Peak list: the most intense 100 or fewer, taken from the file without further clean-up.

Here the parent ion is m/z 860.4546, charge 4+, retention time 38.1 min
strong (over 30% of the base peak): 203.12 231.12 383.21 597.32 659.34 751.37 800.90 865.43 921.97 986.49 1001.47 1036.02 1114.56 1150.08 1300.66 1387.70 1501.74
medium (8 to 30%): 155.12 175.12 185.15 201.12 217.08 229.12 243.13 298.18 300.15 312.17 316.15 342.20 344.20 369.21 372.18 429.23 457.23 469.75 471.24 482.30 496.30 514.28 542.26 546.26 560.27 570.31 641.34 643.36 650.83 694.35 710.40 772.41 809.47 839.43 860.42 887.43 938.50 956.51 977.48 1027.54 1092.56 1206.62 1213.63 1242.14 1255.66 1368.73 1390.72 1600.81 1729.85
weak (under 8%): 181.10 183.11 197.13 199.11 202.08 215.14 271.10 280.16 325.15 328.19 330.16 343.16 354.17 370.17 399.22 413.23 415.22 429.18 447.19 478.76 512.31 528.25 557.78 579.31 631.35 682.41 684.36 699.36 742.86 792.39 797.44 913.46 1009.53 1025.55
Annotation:
m/z 986.49: y17²⁺
m/z 1114.56: y9
m/z 921.97: y16²⁺
m/z 1036.02: y18²⁺
m/z 865.43: y15²⁺
m/z 1501.74: y13
m/z 597.32: internal PTVAID
m/z 1150.08: y20²⁺
m/z 800.90: y14²⁺
m/z 1001.47: y8
m/z 659.34: b6
m/z 231.12: b2
m/z 203.12: a2
m/z 1300.66: y11
m/z 1387.70: y12
m/z 383.21: y3
m/z 751.37: y13²⁺
m/z 977.48: y17-H2O²⁺
m/z 1213.63: y10
m/z 1390.72: y25²⁺
m/z 229.12: internal EV
m/z 1729.85: y15
m/z 1255.66: b12
m/z 938.50: b9-H2O
m/z 1206.62: y21²⁺
m/z 560.27: b5
m/z 1027.54: b10
m/z 1092.56: y19²⁺
m/z 772.41: y6
m/z 956.51: b9
m/z 1600.81: y14
m/z 1242.14: y22²⁺
m/z 369.21: internal PTVA
m/z 887.43: y7
m/z 201.12: internal IS
m/z 175.12: y1
m/z 694.35: y12²⁺
m/z 643.36: y5
m/z 300.15: internal AID
m/z 316.15: internal SEV
m/z 342.20: internal IDL
m/z 344.20: b3
m/z 496.30: y4
m/z 839.43: b8-H2O
m/z 372.18: internal EIE
m/z 429.23: internal ISEV
m/z 650.83: y11²⁺
m/z 243.13: internal EI
m/z 482.30: internal PTVAI
m/z 217.08: internal SE
m/z 298.18: internal VPT
m/z 1368.73: b13
m/z 542.26: b5-H2O
m/z 457.23: internal DLVE
m/z 471.24: internal VEIE
m/z 215.14: internal EI-CO
m/z 631.35: a6
m/z 183.11: internal IS-H2O
m/z 792.39: y14-NH3²⁺
m/z 742.86: y13-NH3²⁺
m/z 330.16: internal ISE
m/z 280.16: internal VPT-H2O
m/z 913.46: y16-NH3²⁺
m/z 181.10: internal PT-H2O
m/z 197.13: internal VP
m/z 557.78: y9²⁺
m/z 399.22: internal VAID
m/z 325.15: internal EVN-H2O
m/z 354.17: internal EIE-H2O
m/z 328.19: internal DLV
m/z 1009.53: b10-H2O
m/z 199.11: internal PT
m/z 202.08: internal NS
m/z 343.16: internal EVN
Sequence: VMISEVPTVAIDLVEIEVNSSVLNDEFIAHR
ID confidence: 99%
Mods: none; Precursor error: +4.1 ppm; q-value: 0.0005; Order taken from the database: V1-M2, S4-E5, P7-V9, A29-H30

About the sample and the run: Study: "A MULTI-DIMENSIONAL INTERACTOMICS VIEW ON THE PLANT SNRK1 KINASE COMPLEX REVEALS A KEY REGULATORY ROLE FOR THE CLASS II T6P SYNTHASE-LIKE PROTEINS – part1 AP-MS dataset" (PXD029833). The sample is from Arabidopsis thaliana. Peptides were generated by digestion with trypsin.